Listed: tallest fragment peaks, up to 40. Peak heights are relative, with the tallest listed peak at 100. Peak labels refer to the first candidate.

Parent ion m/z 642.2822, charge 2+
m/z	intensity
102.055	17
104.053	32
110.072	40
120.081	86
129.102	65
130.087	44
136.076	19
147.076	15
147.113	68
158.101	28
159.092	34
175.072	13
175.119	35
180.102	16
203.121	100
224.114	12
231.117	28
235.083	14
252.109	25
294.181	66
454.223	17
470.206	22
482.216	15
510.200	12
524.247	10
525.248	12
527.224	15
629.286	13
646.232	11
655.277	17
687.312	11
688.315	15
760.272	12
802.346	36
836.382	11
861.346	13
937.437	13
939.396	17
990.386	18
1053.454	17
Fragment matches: nothing assigned
Possible sequences: unidentified

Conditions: Species in the dataset: Caenorhabditis elegans and Homo sapiens. The sample was digested using trypsin. These are HCD spectra acquired on Q Exactive HF.